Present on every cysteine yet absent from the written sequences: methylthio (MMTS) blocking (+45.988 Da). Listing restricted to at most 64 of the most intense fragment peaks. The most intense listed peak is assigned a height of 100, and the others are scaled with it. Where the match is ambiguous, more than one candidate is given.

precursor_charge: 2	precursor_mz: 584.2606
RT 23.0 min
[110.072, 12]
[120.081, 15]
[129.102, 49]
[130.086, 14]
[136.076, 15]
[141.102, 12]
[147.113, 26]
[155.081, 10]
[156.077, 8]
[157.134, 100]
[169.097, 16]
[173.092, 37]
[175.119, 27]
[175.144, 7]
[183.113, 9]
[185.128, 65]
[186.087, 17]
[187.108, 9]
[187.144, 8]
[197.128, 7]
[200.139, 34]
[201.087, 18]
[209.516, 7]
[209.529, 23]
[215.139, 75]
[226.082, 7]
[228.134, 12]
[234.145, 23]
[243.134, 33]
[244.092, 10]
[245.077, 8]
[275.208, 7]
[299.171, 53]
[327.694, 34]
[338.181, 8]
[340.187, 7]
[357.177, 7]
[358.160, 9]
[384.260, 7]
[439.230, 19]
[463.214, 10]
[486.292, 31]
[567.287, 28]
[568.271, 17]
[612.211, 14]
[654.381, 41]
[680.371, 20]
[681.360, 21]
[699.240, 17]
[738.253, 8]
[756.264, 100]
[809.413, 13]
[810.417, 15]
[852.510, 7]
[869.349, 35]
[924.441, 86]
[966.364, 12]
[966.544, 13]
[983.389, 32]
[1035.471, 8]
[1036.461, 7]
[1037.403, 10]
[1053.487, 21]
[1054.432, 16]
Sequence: IANLGSCNDSK
Conf.: 99%
Modifications: only the fixed ones
Molecular formula: C45H78N14O18S2
Precursor mass error: +0.6 ppm
Bonds covered: 9 of 10
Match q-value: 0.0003
Protein match: Protein S100-A14 (S100A14, Q9HCY8)
Position in protein: 68-78
Protein's organism: Homo sapiens
Order not fixed by the main ion series: N8-D9
Explained peaks:
[110.072, 12] (?)
[120.081, 15] (?)
[129.102, 49] (y1-H2O)
[130.086, 14] (y1-NH3)
[136.076, 15] (?)
[141.102, 12] (?)
[147.113, 26] (y1)
[155.081, 10] (?)
[156.077, 8] (?)
[157.134, 100] (a2)
[169.097, 16] (?)
[173.092, 37] (?)
[175.119, 27] (?)
[175.144, 7] (?)
[183.113, 9] (?)
[185.128, 65] (b2)
[186.087, 17] (?)
[187.108, 9] (?)
[187.144, 8] (?)
[197.128, 7] (?)
[200.139, 34] (?)
[201.087, 18] (?)
[209.516, 7] (?)
[209.529, 23] (?)
[215.139, 75] (?)
[226.082, 7] (?)
[228.134, 12] (?)
[234.145, 23] (y2)
[243.134, 33] (?)
[244.092, 10] (?)
[245.077, 8] (?)
[275.208, 7] (?)
[299.171, 53] (b3)
[327.694, 34] (?)
[338.181, 8] (?)
[340.187, 7] (?)
[357.177, 7] (?)
[358.160, 9] (?)
[384.260, 7] (?)
[439.230, 19] (?)
[463.214, 10] (y4)
[486.292, 31] (?)
[567.287, 28] (?)
[568.271, 17] (?)
[612.211, 14] (y5)
[654.381, 41] (?)
[680.371, 20] (?)
[681.360, 21] (?)
[699.240, 17] (y6)
[738.253, 8] (y7-H2O)
[756.264, 100] (y7)
[809.413, 13] (?)
[810.417, 15] (?)
[852.510, 7] (?)
[869.349, 35] (y8)
[924.441, 86] (?)
[966.364, 12] (y9-NH3)
[966.544, 13] (?)
[983.389, 32] (y9)
[1035.471, 8] (?)
[1036.461, 7] (?)
[1037.403, 10] (y10-NH3)
[1053.487, 21] (?)
[1054.432, 16] (y10)

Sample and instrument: Species in the dataset: Caenorhabditis elegans and Homo sapiens. Recorded for this sample: strain: HEK293; material: cells; genotype: HA::AdipoR2 stable expression; extract: anti-HA immunoprecipitate; method: Q Exactive HF, HCD. Digested with trypsin. MS/MS fragmentation: HCD.